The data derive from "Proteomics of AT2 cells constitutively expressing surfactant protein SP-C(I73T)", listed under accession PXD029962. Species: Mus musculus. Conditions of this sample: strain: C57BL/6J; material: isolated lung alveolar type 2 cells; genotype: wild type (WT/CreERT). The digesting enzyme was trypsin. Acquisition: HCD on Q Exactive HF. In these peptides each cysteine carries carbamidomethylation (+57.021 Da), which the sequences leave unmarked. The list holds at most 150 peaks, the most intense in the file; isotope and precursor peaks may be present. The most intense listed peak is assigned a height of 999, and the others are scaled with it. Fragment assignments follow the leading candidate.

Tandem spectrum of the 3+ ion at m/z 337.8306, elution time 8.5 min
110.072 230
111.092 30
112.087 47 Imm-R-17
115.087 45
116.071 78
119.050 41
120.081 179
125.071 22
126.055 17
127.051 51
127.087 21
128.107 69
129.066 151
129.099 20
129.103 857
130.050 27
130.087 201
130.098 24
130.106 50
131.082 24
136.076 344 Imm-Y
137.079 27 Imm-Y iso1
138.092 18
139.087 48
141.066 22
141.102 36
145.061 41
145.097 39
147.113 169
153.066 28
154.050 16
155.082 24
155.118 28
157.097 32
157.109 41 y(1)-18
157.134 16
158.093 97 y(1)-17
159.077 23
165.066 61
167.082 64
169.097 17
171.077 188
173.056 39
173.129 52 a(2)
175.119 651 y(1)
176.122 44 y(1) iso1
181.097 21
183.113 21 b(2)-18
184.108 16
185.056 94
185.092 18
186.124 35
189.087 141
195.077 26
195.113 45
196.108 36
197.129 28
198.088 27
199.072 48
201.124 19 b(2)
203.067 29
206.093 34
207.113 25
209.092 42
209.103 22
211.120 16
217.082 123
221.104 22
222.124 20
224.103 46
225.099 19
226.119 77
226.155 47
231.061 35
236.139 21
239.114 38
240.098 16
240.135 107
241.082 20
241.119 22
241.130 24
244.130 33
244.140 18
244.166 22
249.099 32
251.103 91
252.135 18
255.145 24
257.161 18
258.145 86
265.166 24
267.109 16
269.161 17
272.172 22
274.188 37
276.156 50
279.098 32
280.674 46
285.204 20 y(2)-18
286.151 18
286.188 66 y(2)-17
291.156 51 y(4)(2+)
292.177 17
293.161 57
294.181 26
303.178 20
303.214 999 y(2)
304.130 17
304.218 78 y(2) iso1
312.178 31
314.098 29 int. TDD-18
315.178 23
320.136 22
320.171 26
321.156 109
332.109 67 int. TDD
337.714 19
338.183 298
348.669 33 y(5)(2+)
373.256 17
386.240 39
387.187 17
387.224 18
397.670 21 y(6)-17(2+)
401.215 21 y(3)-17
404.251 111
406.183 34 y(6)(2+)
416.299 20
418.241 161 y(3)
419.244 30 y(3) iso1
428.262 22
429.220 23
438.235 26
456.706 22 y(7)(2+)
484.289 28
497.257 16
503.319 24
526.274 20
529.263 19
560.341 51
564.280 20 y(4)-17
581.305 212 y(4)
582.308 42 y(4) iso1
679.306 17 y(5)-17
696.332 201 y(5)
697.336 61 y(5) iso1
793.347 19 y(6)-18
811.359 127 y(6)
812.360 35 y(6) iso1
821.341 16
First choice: VTDDYDKR, 0.99
Monoisotopic mass: 1010.4669 Da; Precursor mass error: +3.0 ppm; Backbone bonds with an ion: 7 of 7; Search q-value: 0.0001